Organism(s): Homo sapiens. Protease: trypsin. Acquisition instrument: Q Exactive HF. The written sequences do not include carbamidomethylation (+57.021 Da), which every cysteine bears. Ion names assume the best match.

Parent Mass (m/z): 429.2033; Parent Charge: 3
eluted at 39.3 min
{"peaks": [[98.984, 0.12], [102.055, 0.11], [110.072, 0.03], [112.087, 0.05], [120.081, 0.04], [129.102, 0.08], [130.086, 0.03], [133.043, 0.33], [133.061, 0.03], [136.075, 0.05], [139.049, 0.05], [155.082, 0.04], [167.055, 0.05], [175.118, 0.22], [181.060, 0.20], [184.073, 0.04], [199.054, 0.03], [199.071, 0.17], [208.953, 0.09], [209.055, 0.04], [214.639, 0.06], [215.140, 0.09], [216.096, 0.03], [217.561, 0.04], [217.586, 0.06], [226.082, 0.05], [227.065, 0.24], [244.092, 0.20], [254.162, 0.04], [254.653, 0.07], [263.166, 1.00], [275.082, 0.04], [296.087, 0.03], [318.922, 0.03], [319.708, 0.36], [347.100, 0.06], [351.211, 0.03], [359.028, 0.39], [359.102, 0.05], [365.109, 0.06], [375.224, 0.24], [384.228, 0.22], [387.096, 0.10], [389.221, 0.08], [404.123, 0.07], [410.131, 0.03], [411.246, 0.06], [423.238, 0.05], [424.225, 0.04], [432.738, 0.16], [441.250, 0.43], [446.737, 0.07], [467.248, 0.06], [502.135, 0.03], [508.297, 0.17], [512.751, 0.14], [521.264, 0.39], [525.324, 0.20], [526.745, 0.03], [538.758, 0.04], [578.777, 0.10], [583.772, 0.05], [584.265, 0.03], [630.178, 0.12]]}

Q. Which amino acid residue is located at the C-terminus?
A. Arginine [R].

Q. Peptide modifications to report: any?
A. Modifications to report: none.

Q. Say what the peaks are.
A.
ion	m/z
y_1	175.118
y_3++	214.639
y_4	525.324
y_4++	263.166
y_5++	319.708
y_6++	384.228
y_7++	441.250
y_8++	521.264
y_9++	578.777
y_3-NH3	411.246
y_4-NH3	508.297
y_4-NH3++	254.653
y_6-H2O++	375.224
y_7-NH3++	432.738
y_8-NH3++	512.751
b_2-H2O	227.065
b_3-H2O	387.096
b_5-H2O	630.178
a_1	102.055
internal-NE-CO	216.096
internal-NE-H2O	226.082
internal-NE	244.092
internal-PR	254.162
internal-CN	275.082
internal-PPR	351.211
internal-CNE	404.123
R-NH3 immonium	112.087
C(cam) immonium	133.043

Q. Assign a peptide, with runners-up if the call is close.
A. EDCNELPPRR
How sure: secure, 99%
Competing matches: nothing close